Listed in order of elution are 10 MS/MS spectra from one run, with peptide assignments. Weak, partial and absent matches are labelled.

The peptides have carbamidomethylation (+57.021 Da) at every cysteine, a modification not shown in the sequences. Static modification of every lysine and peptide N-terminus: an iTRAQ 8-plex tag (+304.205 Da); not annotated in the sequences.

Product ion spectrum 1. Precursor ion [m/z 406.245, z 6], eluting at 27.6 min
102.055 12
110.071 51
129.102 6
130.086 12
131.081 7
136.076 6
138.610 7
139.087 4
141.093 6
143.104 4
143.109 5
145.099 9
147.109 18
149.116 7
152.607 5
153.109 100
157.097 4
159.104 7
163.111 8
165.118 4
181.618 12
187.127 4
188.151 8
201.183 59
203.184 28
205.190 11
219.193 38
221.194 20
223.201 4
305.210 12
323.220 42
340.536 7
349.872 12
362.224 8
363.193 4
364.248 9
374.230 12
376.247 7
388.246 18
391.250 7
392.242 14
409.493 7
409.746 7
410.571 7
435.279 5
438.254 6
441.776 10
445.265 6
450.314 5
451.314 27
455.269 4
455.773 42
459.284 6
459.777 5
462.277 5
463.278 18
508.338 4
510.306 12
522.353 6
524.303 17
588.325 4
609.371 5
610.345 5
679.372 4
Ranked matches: unknown

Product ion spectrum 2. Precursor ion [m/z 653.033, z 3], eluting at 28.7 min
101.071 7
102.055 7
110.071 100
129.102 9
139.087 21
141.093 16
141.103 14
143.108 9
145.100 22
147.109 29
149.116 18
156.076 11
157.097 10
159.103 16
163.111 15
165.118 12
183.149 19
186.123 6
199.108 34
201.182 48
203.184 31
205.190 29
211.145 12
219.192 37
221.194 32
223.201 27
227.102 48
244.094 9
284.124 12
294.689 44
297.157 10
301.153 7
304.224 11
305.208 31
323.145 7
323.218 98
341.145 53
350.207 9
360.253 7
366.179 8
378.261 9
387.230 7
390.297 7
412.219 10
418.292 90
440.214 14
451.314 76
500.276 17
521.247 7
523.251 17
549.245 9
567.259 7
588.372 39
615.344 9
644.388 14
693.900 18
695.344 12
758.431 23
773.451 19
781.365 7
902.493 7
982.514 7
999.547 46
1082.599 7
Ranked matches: not identified

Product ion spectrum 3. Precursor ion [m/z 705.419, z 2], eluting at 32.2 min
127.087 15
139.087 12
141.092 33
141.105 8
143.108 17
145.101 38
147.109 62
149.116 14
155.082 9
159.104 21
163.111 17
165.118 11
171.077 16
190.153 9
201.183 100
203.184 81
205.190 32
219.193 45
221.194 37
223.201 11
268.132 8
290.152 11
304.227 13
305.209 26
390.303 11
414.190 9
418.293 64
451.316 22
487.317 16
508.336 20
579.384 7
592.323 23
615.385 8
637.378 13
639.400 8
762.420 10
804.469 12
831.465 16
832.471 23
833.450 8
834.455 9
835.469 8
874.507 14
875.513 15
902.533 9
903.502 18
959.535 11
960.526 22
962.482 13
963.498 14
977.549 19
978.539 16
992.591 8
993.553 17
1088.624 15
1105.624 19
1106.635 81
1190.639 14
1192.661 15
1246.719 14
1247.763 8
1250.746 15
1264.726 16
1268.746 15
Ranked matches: unassigned

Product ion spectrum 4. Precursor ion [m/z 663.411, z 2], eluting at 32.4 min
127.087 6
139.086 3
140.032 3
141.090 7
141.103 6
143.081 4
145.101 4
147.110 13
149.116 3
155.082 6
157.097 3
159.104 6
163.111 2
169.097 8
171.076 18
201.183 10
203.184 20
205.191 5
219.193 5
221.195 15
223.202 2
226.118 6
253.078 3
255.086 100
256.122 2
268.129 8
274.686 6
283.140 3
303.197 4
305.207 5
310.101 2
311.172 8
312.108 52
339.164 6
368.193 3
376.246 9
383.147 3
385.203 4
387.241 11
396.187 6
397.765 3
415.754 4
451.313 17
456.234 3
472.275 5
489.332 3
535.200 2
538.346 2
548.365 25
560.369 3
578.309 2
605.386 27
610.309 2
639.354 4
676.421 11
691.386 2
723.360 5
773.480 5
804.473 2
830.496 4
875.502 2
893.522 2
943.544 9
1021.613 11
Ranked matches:
1) AIDLASK, probability 0.40
2) AIVAESK, probability 0.05
3) AIAIDSK, probability 0.05
Different peptides fit this precursor.
Marked peaks (best match): 376.25 is b(1), 451.31 is y(1), 489.33 is b(2), 538.35 is y(2), 875.50 is b(6)

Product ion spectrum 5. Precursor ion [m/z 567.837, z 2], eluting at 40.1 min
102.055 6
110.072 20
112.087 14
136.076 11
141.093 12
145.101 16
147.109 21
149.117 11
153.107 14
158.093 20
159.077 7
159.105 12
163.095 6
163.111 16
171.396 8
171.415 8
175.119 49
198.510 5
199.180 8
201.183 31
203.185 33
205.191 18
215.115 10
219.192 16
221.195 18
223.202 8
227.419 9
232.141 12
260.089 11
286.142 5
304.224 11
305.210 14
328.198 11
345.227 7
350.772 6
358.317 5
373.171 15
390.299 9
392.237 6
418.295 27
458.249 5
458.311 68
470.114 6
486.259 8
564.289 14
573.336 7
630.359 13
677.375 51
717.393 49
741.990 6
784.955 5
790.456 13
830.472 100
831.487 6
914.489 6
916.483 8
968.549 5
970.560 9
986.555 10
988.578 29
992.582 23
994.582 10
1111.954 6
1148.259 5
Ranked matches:
1) LSGDLLGR, probability 0.90
Theoretical neutral mass: 1133.6711 Da
Marked peaks: 112.09 is R-NH3 immonium, 158.09 is y(1)-NH3, 175.12 is y(1), 215.12 is y(2)-NH3, 232.14 is y(2), 260.09 is internal SGD, 286.14 is internal GDL, 328.20 is y(3)-NH3, 345.23 is y(3), 373.17 is internal SGDL, 390.30 is a(1), 418.30 is b(1), 458.31 is y(4), 573.34 is y(5), 630.36 is y(6), 677.38 is b(4), 717.39 is y(7), 790.46 is b(5)

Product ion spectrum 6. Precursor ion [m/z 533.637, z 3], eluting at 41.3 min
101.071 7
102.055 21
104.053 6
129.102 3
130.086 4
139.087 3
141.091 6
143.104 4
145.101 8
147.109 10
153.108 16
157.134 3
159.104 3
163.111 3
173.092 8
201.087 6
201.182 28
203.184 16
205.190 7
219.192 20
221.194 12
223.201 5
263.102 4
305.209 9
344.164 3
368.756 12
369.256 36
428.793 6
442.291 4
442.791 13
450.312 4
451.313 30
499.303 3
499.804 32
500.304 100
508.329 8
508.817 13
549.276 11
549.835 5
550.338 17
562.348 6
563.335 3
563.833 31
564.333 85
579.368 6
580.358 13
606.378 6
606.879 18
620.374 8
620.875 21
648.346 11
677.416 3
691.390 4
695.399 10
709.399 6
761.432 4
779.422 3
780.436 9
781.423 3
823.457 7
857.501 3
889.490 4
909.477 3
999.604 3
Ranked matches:
1) EDVLAGMAGK, probability 0.75
Marked peaks: 102.06 is E immonium, 104.05 is M immonium, 305.21 is whole tag, 451.31 is y(1), 508.33 is y(2), 549.28 is b(2), 562.35 is y(3)-NH3, 579.37 is y(3), 648.35 is b(3), 761.43 is b(4), 889.49 is b(6)

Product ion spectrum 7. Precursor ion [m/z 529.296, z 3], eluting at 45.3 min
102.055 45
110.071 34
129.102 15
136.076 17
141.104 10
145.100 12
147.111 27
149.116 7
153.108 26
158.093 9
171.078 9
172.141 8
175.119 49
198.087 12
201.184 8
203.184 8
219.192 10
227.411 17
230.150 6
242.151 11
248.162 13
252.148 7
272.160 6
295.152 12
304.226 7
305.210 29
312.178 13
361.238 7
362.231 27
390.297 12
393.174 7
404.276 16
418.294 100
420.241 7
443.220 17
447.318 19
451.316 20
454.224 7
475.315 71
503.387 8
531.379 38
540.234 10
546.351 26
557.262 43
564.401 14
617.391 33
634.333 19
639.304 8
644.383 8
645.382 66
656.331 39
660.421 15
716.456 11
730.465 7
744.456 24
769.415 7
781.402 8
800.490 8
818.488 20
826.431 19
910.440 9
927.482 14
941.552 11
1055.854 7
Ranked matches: unknown

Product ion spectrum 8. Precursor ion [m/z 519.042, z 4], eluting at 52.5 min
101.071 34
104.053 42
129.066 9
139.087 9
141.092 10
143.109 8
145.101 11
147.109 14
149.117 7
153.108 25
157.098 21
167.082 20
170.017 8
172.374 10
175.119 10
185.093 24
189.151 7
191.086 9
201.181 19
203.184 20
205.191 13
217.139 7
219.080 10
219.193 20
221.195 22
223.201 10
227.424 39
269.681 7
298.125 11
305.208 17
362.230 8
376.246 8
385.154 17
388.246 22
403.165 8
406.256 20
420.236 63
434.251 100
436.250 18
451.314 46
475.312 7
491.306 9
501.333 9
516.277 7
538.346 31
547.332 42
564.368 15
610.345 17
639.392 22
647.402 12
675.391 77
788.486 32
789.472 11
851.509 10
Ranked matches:
1) ELQLPSMSMLTSK, probability 0.95
Theoretical neutral mass: 2072.1471 Da
Marked peaks: 101.07 is Q immonium, 104.05 is M immonium, 305.21 is whole tag, 406.26 is a(1), 434.25 is b(1), 451.31 is y(1), 538.35 is y(2), 547.33 is b(2), 639.39 is y(3), 647.40 is a(3), 675.39 is b(3)

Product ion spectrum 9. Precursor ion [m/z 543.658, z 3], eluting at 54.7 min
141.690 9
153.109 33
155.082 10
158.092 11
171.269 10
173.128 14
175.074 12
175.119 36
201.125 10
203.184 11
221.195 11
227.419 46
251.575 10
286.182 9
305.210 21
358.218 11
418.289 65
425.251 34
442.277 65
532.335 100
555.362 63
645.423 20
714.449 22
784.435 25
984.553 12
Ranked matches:
1) LNISINDLPGLR, probability 0.98
Theoretical neutral mass: 1627.9564 Da
Marked peaks: 155.08 is internal PG, 158.09 is y(1)-NH3, 173.13 is internal IS-CO, 175.12 is y(1), 201.13 is internal IS, 418.29 is b(1), 425.25 is y(4)-NH3, 442.28 is y(4), 532.34 is b(2), 555.36 is y(5), 645.42 is b(3), 714.45 is b(4)-H2O, 784.44 is y(7), 984.55 is y(9)

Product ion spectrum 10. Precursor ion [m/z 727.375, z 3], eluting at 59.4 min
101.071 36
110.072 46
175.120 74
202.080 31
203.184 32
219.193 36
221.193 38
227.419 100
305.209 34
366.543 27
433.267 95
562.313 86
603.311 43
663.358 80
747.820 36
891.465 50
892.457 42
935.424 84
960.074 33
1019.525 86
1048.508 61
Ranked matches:
1) QETIDQLLSNMLEGER, probability 0.99
Theoretical neutral mass: 2179.1098 Da
Marked peaks: 101.07 is Q immonium, 175.12 is y(1), 202.08 is internal SN, 433.27 is b(1), 562.31 is b(2), 603.31 is y(5), 663.36 is b(3), 891.47 is b(5), 935.42 is y(8), 1019.53 is b(6), 1048.51 is y(9)

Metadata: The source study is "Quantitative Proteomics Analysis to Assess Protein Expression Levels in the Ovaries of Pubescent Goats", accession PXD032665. Sampled organism(s): Capra hircus. The sample: strain: Anhui white goat; material: ovary; itraq mix: prepubertal and pubertal ovaries. The sample was digested using trypsin. The instrument in this experiment was Q Exactive HF.